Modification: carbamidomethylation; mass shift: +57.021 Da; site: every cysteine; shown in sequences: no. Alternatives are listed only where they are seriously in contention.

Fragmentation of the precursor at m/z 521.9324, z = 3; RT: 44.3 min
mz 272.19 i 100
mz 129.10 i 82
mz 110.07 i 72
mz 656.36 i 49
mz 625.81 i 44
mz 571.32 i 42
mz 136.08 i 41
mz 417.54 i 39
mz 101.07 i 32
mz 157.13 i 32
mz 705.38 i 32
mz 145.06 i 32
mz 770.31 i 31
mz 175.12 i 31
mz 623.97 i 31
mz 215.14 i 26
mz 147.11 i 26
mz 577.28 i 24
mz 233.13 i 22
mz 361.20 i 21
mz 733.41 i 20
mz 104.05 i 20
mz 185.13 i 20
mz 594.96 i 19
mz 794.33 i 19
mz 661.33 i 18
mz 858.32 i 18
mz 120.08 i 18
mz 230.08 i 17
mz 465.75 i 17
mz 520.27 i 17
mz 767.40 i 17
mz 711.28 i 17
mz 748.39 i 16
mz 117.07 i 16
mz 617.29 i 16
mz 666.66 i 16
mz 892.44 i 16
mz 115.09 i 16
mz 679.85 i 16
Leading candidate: ELAPNFTQSKESGR - good
Elemental formula: C66H106N20O24
Calculated mass: 1562.7689 Da
Matched intensity: 24%
Bonds covered: 6 of 13
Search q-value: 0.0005
Neutral mass: 1562.775 Da
Residues the ladder does not order: E1-L2, T7-G13
What each peak is:
ion	m/z
Q immonium	101.07
F immonium	120.08
y1	175.12
a2	215.14
y11^3	417.54
y9^2	520.27
y10^2	577.28
y11-17^2	617.29
y11^2	625.81
y12^2	661.33
y8	892.44

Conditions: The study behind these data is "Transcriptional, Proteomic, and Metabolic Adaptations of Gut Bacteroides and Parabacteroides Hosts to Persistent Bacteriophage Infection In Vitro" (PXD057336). Digestion of the proteins employed trypsin. The instrument was Orbitrap Exploris 480, and the fragmentation method was HCD.